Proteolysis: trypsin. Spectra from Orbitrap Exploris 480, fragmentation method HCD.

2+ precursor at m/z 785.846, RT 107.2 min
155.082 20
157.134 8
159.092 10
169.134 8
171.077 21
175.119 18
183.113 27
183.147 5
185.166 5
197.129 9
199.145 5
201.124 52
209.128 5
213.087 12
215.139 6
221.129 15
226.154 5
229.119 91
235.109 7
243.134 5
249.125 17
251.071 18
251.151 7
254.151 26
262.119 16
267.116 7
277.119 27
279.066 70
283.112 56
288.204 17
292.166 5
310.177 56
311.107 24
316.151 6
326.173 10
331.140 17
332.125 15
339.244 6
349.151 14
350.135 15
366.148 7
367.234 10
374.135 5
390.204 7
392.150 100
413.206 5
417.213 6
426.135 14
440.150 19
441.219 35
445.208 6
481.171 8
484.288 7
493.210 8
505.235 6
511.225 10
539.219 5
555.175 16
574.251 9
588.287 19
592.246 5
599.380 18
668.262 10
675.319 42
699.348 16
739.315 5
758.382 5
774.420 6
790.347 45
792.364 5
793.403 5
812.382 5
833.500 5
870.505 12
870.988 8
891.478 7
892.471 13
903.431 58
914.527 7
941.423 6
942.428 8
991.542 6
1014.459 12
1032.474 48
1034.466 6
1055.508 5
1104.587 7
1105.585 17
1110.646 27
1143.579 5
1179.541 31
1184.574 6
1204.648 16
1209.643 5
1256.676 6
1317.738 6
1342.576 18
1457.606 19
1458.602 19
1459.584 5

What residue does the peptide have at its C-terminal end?
K, that is, lysine.

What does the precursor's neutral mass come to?
1569.677 Da. Working: subtract the proton mass 1.00728 from the m/z, then multiply by 2.

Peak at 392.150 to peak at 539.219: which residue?
The observed gap, 147.069, agrees with the residue mass of phenylalanine (F), 147.068.

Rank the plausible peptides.
  LDM[Dioxidation]FELDSFMYK (90%)

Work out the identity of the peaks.
310.177 (y(2)), 441.219 (y(3)), 588.287 (y(4)), 675.319 (y(5)), 790.347 (y(6)), 903.431 (y(7)), 1032.474 (y(8)), 1179.541 (y(9)), 1342.576 (y(10)), 1457.606 (y(11)), 229.119 (b(2)), 392.150 (b(3)), 539.219 (b(4)), 668.262 (b(5)), 292.166 (y(2)-H2O), 1014.459 (y(8)-H2O), 201.124 (a(2)), 511.225 (a(4)), 316.151 (int(LDS)), 332.125 (int(DSF-H2O)), 350.135 (int(DSF)), 366.148 (int(SFM)), 390.204 (int(FEL)), 426.135 (int(DM[Dioxidation]F)), 440.150 (int(M[Dioxidation]FE)), 505.235 (int(FELD)), 555.175 (int(DM[Dioxidation]FE)), 1458.602 (y(11) 13C)

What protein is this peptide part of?
Sex-specific storage-protein 1 (SP1, P09179), residues 551 to 562 (shared; other genes: 1).

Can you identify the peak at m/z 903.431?
What appears at m/z 903.431 is y(7), namely the last 7 residues (LDSFMYK), charge 1+.